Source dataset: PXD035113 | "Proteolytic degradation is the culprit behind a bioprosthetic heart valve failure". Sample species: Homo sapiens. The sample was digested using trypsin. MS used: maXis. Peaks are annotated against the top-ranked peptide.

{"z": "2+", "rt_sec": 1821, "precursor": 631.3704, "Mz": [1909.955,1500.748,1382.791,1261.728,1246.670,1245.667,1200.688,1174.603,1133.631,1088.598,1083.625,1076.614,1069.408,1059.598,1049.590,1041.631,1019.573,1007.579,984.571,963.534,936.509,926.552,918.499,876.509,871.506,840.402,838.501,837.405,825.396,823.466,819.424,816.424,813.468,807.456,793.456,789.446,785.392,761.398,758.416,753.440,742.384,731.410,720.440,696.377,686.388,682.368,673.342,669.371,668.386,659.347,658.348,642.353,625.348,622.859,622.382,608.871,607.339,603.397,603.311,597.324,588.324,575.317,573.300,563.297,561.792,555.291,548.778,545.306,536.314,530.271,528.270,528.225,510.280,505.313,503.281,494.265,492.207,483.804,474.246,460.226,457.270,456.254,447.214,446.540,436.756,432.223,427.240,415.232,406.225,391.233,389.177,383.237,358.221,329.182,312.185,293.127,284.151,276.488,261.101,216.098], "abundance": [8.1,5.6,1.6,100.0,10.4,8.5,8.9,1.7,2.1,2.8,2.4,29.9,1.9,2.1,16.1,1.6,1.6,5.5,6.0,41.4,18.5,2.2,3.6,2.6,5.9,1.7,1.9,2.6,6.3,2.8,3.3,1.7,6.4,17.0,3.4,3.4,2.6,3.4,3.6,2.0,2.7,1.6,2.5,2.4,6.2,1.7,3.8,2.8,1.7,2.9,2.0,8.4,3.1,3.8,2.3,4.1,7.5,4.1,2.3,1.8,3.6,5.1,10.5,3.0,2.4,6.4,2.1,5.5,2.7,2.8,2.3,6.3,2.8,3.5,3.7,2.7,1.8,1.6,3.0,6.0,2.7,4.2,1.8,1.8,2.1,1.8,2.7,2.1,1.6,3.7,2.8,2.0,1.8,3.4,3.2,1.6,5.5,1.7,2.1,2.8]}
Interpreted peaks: y3 +LMK (391.23), y5 +VL (603.40), y7 +SW (876.51), y8 +S (963.53), y9 +L (1076.61), b5 (659.35), b6 +V (758.42), b7 +L (871.51), b8 +L (984.57), y9-NH3 (1059.60), b4-NH3 (456.25), parent-NH3++ (622.86), parent (1261.73)
Best candidate: K[Carbamidomethyl]LSSWVLLMK
Chance of being right: 50%
Could also be: [Carbamidomethyl]-KLSSWVLLMK - 20%; other - 30%
The doubt is over which residue is modified.
Measured neutral mass: 1260.726 Da